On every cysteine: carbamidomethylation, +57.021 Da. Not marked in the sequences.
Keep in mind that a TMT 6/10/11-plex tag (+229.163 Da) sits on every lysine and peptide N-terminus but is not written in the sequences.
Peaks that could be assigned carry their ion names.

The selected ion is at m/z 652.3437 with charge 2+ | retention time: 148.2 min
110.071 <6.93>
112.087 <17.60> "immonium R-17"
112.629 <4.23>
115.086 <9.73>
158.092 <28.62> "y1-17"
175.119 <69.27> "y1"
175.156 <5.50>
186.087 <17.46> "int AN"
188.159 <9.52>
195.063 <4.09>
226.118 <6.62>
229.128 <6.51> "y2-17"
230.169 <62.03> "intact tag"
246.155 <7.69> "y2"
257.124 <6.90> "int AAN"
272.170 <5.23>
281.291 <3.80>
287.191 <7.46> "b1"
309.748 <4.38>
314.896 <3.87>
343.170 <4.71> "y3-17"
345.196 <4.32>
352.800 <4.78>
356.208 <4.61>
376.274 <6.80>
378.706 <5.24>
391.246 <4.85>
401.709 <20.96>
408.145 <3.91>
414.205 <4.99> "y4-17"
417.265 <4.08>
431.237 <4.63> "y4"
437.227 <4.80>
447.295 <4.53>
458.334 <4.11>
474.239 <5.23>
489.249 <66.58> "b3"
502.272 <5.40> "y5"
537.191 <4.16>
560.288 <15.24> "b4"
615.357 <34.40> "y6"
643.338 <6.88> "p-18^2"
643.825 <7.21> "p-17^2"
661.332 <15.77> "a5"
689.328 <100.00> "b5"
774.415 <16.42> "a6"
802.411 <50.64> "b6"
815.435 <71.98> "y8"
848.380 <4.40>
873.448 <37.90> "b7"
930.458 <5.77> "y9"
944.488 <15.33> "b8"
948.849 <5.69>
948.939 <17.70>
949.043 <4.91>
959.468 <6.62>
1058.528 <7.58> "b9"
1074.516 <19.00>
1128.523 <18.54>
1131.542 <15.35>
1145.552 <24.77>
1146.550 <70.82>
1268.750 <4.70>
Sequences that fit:
1. GSDAELAANAR | 0.99
Monoisotopic mass: 1302.6731 Da
Precursor mass error: -0.2 ppm
Cleavages seen: 10 of 10
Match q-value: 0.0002
Source protein: Radial spike protein 8 (RSP8, Q27YU6)
Residues: 313-323
Organism: Chlamydomonas reinhardtii
Precursor neutral mass: 1302.673 Da

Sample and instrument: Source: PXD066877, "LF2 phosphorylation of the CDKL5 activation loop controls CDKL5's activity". Organism: Chlamydomonas reinhardtii. Sample conditions: method: TMT 6-plex, Q Exactive Plus. Protease used: trypsin. Fragmentation used: HCD.